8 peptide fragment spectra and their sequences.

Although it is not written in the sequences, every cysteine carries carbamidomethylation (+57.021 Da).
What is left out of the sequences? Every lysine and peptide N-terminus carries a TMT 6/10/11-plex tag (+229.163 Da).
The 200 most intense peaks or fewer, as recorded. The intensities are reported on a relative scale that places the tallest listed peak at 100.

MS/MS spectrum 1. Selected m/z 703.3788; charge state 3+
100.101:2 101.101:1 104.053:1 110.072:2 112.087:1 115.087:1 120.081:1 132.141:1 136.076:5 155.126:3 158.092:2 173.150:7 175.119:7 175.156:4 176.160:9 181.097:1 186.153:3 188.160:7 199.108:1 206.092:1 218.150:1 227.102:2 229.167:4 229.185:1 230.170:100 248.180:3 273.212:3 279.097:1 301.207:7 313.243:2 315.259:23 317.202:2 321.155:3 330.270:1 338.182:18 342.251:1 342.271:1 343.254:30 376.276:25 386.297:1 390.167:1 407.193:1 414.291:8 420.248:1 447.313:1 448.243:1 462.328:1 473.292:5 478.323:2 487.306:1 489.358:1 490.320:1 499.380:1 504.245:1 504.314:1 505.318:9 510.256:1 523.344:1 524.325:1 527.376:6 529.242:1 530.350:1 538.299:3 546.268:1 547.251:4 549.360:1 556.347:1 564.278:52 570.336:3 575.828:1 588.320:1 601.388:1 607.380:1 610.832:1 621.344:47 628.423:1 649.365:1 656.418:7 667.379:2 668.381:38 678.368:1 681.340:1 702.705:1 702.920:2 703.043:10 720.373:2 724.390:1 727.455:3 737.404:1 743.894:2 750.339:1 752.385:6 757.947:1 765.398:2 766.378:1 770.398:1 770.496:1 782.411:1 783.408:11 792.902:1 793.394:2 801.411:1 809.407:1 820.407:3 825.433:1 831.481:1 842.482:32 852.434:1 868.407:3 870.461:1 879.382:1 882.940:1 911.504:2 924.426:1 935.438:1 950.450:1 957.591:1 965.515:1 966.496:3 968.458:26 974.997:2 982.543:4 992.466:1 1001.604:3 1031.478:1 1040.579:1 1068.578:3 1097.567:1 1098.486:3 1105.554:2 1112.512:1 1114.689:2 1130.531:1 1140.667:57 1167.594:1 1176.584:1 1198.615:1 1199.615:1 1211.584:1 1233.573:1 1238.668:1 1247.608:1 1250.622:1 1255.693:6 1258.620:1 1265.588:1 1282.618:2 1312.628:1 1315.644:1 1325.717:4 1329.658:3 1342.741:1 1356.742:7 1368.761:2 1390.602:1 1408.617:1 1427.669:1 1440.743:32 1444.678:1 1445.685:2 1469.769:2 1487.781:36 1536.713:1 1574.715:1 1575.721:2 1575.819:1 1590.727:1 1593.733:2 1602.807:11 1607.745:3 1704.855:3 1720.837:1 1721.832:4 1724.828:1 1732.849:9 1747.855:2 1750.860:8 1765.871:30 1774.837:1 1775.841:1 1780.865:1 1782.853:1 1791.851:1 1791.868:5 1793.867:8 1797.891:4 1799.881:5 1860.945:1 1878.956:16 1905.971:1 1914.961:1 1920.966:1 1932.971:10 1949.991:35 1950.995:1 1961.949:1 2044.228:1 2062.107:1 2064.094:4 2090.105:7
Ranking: {"IYDMTDKDYEK": "99%"}
PTMs: only the fixed ones
Explained intensity: 54%
Cleavages seen: 10 of 10
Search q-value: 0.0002
Peak labels:
104.053,imm M
136.076,imm Y
230.170,intact tag
279.097,internal-YD
315.259,a1
343.254,b1
376.276,y1
473.292,internal-DK
478.323,a2
487.306,y2-H2O
505.318,y2
588.320,internal-DKD
621.344,b3
668.381,y3
724.390,a4
752.385,b4
765.398,y4-H2O
766.378,y4-NH3
783.408,y4
792.902,y9-H2O 2+
793.394,b9-H2O 2+
950.450,b6-H2O
968.458,b6
1140.667,y5
1238.668,y6-NH3
1255.693,y6
1325.717,b7
1356.742,y7
1440.743,b8
1469.769,y8-H2O
1487.781,y8
1602.807,y9
1704.855,a10
1732.849,b10
1747.855,y10-H2O
1765.871,y10

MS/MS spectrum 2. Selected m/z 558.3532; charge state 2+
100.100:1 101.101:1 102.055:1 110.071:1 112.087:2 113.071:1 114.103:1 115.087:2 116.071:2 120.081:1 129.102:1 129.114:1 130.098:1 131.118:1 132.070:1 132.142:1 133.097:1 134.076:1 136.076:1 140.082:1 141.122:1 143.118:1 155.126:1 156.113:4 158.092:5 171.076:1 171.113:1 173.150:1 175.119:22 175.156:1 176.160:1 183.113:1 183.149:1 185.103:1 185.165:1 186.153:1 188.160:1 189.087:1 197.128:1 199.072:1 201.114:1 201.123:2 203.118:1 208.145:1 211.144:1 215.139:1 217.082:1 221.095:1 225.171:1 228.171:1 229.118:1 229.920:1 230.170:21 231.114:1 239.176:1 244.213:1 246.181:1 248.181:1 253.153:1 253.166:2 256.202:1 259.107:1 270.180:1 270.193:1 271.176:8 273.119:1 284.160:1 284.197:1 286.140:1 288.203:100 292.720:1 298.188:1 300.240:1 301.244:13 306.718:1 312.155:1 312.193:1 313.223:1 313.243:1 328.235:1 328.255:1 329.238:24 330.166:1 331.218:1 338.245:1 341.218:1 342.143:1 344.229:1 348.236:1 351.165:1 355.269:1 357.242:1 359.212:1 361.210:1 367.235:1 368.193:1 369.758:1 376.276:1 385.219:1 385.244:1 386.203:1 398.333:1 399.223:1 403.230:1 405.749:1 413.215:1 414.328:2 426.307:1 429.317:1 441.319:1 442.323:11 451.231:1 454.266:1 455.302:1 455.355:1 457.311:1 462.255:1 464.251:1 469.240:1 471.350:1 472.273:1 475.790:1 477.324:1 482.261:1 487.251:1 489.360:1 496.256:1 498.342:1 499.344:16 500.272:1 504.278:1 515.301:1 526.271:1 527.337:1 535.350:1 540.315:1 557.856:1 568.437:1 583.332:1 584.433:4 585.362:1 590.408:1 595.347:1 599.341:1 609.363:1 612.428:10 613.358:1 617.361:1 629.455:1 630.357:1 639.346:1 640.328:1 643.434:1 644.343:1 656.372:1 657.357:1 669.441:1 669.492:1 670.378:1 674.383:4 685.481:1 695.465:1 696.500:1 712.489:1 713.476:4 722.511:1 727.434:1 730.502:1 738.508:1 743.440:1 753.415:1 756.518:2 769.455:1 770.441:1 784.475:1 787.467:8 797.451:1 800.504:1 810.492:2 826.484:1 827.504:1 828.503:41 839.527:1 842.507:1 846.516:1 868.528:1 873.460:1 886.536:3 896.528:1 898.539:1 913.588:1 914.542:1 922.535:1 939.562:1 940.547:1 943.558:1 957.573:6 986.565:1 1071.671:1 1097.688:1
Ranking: {"VIGITDLR": "99%"}
PTMs: only the fixed ones
Explained intensity: 84%
Cleavages seen: 7 of 7
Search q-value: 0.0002
Peak labels:
112.087,imm R-NH3
129.114,imm R
143.118,internal-IG-CO
158.092,y1-NH3
171.113,internal-IG
175.119,y1
189.087,internal-TD-CO
197.128,internal-IT-H2O
199.072,internal-TD-H2O
201.123,internal-DL-CO
215.139,internal-IT
217.082,internal-TD
229.118,internal-DL
230.170,intact tag
270.193,y2-H2O
271.176,y2-NH3
284.197,internal-IGI
288.203,y2
301.244,a1
312.155,internal-ITD-H2O
329.238,b1
330.166,internal-ITD
385.219,y3-H2O
385.244,internal-IGIT
386.203,y3-NH3
403.230,y3
414.328,a2
442.323,b2
471.350,a3
487.251,y4-NH3
499.344,b3
504.278,y4
584.433,a4
612.428,b4
617.361,y5
656.372,y6-H2O
657.357,y6-NH3
674.383,y6
685.481,a5
695.465,b5-H2O
713.476,b5
769.455,y7-H2O
770.441,y7-NH3
787.467,y7
800.504,a6
810.492,b6-H2O
828.503,b6

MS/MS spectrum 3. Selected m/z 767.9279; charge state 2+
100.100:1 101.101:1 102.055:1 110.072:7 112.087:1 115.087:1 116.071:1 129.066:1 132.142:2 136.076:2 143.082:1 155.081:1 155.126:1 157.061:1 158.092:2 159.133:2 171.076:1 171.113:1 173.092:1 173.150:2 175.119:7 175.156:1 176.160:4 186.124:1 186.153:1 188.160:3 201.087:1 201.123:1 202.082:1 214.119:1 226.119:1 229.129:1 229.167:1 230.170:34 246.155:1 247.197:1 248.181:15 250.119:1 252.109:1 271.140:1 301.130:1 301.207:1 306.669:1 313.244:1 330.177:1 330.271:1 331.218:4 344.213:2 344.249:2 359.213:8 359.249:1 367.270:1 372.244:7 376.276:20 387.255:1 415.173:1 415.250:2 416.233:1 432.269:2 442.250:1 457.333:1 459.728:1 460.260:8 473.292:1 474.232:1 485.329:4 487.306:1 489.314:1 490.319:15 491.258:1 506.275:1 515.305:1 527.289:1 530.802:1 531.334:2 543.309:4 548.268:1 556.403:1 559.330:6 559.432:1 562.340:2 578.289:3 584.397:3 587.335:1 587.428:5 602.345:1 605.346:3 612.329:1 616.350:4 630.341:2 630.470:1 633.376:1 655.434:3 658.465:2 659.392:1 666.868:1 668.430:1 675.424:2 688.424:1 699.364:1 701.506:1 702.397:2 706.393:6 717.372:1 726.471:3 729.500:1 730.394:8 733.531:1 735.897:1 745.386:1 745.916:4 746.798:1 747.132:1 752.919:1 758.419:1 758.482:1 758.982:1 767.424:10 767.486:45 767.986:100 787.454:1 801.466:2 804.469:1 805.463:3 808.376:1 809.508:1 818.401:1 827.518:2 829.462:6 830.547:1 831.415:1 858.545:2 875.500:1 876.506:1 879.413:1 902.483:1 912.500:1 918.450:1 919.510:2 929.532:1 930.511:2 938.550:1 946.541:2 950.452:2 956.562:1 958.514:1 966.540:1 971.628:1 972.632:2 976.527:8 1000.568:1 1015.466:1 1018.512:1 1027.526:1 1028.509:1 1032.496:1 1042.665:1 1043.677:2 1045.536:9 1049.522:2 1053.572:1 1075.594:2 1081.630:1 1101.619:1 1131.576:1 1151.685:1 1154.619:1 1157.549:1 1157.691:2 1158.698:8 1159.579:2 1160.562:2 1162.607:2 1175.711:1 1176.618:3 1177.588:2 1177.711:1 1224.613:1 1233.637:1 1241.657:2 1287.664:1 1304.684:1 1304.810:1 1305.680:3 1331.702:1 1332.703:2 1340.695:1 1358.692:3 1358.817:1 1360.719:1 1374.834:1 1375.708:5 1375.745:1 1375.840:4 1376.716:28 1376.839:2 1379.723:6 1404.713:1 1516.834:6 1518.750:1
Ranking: {"ETVGNVTDNK": "99%"}
PTMs: only the fixed ones
Explained intensity: 28%
Cleavages seen: 9 of 9
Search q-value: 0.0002
Peak labels:
102.055,imm E
230.170,intact tag
271.140,internal-VGN
331.218,a1
359.213,b1
359.249,y1-NH3
376.276,y1
432.269,a2
442.250,b2-H2O
460.260,b2
473.292,y2-NH3
490.319,y2
531.334,a3
559.330,b3
587.335,y3-H2O
605.346,y3
616.350,b4
702.397,a5
706.393,y4
730.394,b5
787.454,y5-H2O
801.466,a6
805.463,y5
829.462,b6
902.483,y6-NH3
912.500,b7-H2O
919.510,y6
930.511,b7
958.514,y7-H2O
976.527,y7
1027.526,b8-H2O
1028.509,b8-NH3
1045.536,b8
1075.594,y8
1159.579,b9

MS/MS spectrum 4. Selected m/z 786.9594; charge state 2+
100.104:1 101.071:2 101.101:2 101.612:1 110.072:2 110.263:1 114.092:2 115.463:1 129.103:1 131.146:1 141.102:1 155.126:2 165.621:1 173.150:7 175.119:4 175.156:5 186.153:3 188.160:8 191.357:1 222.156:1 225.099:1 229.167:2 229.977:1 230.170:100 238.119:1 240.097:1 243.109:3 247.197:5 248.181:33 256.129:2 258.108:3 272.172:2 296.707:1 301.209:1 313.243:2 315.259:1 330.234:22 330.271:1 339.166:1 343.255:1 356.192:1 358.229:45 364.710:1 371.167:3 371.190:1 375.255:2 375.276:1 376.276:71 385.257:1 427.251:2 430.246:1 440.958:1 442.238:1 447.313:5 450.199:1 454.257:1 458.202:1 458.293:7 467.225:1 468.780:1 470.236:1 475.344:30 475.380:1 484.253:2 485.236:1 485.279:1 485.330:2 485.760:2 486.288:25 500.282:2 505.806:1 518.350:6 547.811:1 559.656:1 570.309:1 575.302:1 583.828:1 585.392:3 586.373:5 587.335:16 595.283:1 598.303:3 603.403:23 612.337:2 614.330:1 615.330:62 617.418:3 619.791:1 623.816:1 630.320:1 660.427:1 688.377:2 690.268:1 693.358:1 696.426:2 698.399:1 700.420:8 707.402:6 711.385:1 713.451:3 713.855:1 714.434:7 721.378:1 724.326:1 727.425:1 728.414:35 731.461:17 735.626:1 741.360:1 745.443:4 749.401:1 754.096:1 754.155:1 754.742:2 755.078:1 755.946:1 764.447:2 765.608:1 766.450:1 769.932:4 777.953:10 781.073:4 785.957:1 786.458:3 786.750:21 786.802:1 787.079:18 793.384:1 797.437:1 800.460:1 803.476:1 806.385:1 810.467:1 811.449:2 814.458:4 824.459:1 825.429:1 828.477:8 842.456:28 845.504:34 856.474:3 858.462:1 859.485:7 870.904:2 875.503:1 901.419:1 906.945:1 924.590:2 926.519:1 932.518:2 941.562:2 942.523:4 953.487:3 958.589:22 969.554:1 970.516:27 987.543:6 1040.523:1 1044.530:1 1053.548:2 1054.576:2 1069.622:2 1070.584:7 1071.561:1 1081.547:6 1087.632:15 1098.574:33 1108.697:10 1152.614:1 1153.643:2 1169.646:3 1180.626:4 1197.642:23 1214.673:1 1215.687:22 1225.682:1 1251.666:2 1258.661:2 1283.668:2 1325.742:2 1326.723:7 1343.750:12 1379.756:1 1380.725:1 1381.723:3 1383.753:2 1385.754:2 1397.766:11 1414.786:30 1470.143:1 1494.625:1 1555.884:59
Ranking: {"QQEINQQVK": "99%"}
PTMs: only the fixed ones
Explained intensity: 64%
Cleavages seen: 8 of 8
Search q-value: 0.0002
Peak labels:
101.071,imm Q
131.146,tag reporter
230.170,intact tag
240.097,internal-QE-H2O
243.109,internal-NQ
258.108,internal-QE
330.234,a1
356.192,internal-INQ
358.229,b1
371.167,internal-NQQ
371.190,internal-QEI
376.276,y1
458.293,a2
470.236,internal-NQQV
475.344,y2
484.253,internal-INQQ
485.236,internal-QEIN
486.288,b2
585.392,y3-H2O
586.373,y3-NH3
587.335,a3
598.303,b3-NH3
603.403,y3
615.330,b3
700.420,a4
711.385,b4-NH3
713.451,y4-H2O
714.434,y4-NH3
728.414,b4
731.461,y4
777.953,parent-H2O 2+
814.458,a5
825.429,b5-NH3
828.477,y5-NH3
842.456,b5
845.504,y5
941.562,y6-NH3
942.523,a6
953.487,b6-NH3
958.589,y6
970.516,b6
1069.622,y7-H2O
1070.584,a7
1081.547,b7-NH3
1087.632,y7
1098.574,b7
1169.646,a8
1180.626,b8-NH3
1197.642,b8
1215.687,y8

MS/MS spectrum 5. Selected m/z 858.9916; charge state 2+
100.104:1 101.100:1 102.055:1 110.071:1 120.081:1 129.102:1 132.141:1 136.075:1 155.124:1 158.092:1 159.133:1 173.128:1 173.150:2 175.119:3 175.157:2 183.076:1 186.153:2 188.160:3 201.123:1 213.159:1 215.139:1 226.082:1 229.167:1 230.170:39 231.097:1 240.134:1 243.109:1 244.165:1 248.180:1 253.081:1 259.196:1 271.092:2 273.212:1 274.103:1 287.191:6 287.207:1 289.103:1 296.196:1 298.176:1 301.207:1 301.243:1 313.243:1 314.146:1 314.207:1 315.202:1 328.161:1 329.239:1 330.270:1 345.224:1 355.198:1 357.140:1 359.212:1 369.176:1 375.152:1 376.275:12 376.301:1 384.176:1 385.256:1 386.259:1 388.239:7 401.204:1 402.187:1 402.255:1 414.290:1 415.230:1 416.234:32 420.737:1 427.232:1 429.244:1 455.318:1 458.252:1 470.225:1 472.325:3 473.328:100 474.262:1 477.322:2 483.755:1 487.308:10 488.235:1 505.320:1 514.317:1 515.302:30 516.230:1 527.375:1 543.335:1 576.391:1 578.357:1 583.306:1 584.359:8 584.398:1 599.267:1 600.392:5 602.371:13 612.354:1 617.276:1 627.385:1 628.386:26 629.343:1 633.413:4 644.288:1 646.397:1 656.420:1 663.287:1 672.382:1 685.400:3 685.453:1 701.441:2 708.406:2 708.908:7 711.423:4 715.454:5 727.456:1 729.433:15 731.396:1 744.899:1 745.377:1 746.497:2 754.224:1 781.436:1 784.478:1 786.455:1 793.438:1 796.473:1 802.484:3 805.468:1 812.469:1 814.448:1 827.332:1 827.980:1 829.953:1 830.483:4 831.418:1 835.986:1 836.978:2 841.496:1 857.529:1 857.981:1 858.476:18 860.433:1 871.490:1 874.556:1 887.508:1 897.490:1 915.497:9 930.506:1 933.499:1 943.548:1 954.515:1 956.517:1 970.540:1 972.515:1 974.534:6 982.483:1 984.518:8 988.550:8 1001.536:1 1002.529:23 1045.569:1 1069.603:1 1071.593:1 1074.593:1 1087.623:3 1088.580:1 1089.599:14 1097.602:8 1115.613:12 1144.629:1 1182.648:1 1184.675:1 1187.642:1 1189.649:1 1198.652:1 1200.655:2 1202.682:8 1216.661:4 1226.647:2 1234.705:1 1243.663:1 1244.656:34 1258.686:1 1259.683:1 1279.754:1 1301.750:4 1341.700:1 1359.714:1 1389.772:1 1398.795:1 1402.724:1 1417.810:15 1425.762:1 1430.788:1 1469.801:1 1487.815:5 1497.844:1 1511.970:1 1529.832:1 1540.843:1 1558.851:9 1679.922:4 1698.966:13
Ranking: {"GEVLTEGSIEPK": "99%"}
PTMs: only the fixed ones
Explained intensity: 72%
Cleavages seen: 10 of 11
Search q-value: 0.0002
Peak labels:
102.055,imm E
173.128,internal-SI-CO
201.123,internal-SI
213.159,internal-VL
215.139,internal-LT
230.170,intact tag
231.097,internal-TE
259.196,a1
274.103,internal-EGS
287.191,b1
296.196,internal-VLT-H2O
314.207,internal-VLT
375.152,internal-TEGS
376.275,y1
388.239,a2
401.204,internal-LTEG
416.234,b2
455.318,y2-H2O
473.328,y2
487.308,a3
515.302,b3
584.359,y3-H2O
600.392,a4
602.371,y3
628.386,b4
701.441,a5
711.423,b5-H2O
715.454,y4
729.433,b5
784.478,y5-H2O
802.484,y5
841.496,y6-H2O
887.508,a7
897.490,b7-H2O
915.497,b7
970.540,y7-H2O
974.534,a8
984.518,b8-H2O
988.550,y7
1002.529,b8
1071.593,y8-H2O
1087.623,a9
1089.599,y8
1097.602,b9-H2O
1115.613,b9
1184.675,y9-H2O
1202.682,y9
1216.661,a10
1226.647,b10-H2O
1244.656,b10
1301.750,y10
1341.700,b11
1430.788,y11

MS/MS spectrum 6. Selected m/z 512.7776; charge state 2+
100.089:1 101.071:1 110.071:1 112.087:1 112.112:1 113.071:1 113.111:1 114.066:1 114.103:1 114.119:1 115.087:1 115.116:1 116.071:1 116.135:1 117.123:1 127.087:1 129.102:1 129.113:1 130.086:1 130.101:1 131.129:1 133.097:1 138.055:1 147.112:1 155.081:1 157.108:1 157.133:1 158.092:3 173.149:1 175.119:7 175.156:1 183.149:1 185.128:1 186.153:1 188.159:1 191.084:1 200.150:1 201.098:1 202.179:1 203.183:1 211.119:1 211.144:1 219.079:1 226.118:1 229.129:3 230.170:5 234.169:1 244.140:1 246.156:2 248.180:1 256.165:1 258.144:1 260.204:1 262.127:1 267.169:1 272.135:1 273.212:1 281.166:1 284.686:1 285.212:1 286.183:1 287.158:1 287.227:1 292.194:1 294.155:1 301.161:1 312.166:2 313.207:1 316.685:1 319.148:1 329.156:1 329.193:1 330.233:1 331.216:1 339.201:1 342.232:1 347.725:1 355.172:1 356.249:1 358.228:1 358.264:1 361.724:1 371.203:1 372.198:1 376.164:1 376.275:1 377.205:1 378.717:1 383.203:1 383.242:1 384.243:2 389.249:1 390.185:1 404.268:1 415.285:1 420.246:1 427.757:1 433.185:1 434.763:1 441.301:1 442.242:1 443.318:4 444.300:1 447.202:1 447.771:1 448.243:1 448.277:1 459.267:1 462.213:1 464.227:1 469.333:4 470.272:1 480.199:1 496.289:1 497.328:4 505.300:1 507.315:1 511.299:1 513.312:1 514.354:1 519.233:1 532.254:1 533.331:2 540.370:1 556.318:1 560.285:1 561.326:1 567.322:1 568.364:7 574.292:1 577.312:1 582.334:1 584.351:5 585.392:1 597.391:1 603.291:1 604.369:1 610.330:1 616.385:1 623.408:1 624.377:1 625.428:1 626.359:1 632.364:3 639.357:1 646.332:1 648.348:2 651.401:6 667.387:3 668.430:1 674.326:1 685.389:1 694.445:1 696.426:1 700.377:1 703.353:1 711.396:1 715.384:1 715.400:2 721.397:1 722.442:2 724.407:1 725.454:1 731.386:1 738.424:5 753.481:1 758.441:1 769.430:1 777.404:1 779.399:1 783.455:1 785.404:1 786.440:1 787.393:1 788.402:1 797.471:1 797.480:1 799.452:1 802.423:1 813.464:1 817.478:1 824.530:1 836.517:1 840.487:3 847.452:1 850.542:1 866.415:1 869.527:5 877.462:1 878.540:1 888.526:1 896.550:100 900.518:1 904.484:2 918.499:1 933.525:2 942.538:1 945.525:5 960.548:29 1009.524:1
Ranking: {"M[Oxidation]AIAM[Oxidation]AR": "90%"}
PTMs: oxidation on M1 and oxidation on M5
Explained intensity: 20%
Cleavages seen: 6 of 6
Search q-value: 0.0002
Peak labels:
112.087,imm R-NH3
129.113,imm R
157.108,y1-H2O
158.092,y1-NH3
175.119,y1
229.129,y2-NH3
230.170,intact tag
246.156,y2
329.193,y3-CH4SO
376.164,y3-NH3
377.205,b1
384.243,b2-CH4SO
420.246,a2
447.202,y4-NH3
448.243,b2
464.227,y4
497.328,b3-CH4SO
513.312,y5-CH4SO
533.331,a3
560.285,y5-NH3
561.326,b3
568.364,b4-CH4SO
577.312,y5
584.351,y6-CH4SO
604.369,a4
632.364,b4
648.348,y6
715.400,b5-CH4SO
779.399,b5
786.440,b6-CH4SO

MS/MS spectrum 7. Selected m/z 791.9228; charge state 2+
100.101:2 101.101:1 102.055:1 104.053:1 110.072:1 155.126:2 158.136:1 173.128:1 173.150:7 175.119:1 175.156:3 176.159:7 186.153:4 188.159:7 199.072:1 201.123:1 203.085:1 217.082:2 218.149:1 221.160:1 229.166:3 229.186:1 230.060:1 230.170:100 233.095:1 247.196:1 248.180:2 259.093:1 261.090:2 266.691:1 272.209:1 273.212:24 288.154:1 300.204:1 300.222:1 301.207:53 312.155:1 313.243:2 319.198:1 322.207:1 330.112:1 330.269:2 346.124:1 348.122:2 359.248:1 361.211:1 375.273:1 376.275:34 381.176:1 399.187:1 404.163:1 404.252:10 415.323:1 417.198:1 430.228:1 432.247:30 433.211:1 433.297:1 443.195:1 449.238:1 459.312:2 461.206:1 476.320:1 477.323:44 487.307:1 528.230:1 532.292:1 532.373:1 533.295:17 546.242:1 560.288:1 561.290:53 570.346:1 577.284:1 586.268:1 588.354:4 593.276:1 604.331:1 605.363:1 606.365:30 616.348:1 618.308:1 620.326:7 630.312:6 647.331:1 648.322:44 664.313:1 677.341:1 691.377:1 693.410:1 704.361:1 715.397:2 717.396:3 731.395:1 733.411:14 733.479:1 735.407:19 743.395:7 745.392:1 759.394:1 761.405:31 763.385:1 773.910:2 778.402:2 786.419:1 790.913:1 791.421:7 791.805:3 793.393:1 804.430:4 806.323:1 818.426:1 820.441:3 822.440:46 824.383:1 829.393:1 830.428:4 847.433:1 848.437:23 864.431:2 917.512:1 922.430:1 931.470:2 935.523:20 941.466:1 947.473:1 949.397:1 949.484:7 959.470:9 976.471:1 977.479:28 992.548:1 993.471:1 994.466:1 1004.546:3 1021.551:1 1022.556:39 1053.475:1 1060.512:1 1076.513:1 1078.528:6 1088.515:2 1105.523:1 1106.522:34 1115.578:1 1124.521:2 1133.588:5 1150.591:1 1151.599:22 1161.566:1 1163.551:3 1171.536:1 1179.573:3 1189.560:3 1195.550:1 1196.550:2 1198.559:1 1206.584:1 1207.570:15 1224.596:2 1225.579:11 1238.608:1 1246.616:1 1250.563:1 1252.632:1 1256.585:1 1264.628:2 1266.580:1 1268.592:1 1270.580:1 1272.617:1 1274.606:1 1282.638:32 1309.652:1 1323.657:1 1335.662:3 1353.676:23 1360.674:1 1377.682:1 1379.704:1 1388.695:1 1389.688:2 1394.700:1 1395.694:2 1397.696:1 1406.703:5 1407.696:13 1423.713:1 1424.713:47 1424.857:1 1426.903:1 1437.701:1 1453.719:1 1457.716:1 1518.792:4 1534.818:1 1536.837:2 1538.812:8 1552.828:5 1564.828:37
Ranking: {"AMESLSEETK": "99%"}
PTMs: only the fixed ones
Explained intensity: 74%
Cleavages seen: 9 of 9
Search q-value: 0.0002
Peak labels:
102.055,imm E
104.053,imm M
173.128,internal-SL-CO
199.072,internal-ES-H2O
201.123,internal-SL
217.082,internal-ES
230.170,intact tag
233.095,internal-ME-CO
259.093,internal-EE
261.090,internal-ME
273.212,a1
288.154,internal-SLS
301.207,b1
330.112,internal-MES-H2O
346.124,internal-SEE
348.122,internal-MES
359.248,y1-NH3
376.275,y1
404.252,a2
417.198,internal-ESLS
432.247,b2
459.312,y2-H2O
461.206,internal-MESL
477.323,y2
533.295,a3
561.290,b3
588.354,y3-H2O
606.365,y3
620.326,a4
630.312,b4-H2O
648.322,b4
717.396,y4-H2O
733.411,a5
735.407,y4
743.395,b5-H2O
761.405,b5
804.430,y5-H2O
820.441,a6
822.440,y5
830.428,b6-H2O
848.437,b6
917.512,y6-H2O
935.523,y6
949.484,a7
959.470,b7-H2O
977.479,b7
1004.546,y7-H2O
1022.556,y7
1078.528,a8
1088.515,b8-H2O
1106.522,b8
1133.588,y8-H2O
1151.599,y8
1179.573,a9
1189.560,b9-H2O
1207.570,b9
1264.628,y9-H2O
1282.638,y9

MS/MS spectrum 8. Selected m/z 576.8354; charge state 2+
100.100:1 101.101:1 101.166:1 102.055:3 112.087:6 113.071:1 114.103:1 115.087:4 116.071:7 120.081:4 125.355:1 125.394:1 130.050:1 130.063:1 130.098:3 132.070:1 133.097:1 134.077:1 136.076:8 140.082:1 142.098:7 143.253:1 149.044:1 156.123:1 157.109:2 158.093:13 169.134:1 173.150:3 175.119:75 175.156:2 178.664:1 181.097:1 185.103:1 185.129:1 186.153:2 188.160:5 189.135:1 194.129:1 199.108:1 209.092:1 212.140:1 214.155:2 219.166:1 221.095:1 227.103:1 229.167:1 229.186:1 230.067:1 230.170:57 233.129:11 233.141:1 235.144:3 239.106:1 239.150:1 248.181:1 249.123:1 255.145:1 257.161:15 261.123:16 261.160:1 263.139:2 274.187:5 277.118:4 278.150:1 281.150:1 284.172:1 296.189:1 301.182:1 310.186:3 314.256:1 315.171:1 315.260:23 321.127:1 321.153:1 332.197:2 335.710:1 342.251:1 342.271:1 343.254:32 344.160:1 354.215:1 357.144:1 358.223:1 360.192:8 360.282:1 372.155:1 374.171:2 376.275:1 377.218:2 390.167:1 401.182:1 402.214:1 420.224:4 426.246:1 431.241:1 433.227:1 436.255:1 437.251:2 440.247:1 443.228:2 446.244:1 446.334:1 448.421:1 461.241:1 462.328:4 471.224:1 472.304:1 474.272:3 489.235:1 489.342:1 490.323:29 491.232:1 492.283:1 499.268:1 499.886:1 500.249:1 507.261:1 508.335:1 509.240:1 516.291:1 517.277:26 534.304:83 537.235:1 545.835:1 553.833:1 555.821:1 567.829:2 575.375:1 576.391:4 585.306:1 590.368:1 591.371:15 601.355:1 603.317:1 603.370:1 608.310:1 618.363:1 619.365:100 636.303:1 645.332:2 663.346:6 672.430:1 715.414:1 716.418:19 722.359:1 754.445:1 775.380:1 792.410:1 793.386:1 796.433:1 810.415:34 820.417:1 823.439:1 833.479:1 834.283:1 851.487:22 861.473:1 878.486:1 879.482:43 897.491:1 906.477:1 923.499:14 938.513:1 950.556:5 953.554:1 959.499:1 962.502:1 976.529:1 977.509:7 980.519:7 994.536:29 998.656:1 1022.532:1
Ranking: {"IFEPYVR": "99%"}
PTMs: only the fixed ones
Explained intensity: 81%
Cleavages seen: 6 of 6
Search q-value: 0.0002
Peak labels:
102.055,imm E
112.087,imm R-NH3
120.081,imm F
136.076,imm Y
157.109,y1-H2O
158.093,y1-NH3
175.119,y1
199.108,internal-EP-CO
209.092,internal-EP-H2O
227.103,internal-EP
230.170,intact tag
233.129,internal-PY-CO
235.144,internal-YV-CO
249.123,internal-FE-CO
257.161,y2-NH3
261.123,internal-PY
263.139,internal-YV
274.187,y2
277.118,internal-FE
315.260,a1
343.254,b1
360.192,internal-PYV
372.155,internal-EPY-H2O
374.171,internal-FEP
390.167,internal-EPY
420.224,y3-NH3
437.251,y3
462.328,a2
489.235,internal-EPYV
490.323,b2
516.291,y4-H2O
517.277,y4-NH3
534.304,y4
537.235,internal-FEPY
567.829,parent-H2O 2+
591.371,a3
601.355,b3-H2O
619.365,b3
645.332,y5-H2O
663.346,y5
716.418,b4
792.410,y6-H2O
793.386,y6-NH3
810.415,y6
851.487,a5
861.473,b5-H2O
879.482,b5

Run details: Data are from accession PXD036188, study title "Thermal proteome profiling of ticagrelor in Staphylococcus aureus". Source organism: Staphylococcus aureus. Cleaved with trypsin. Source instrument: Q Exactive.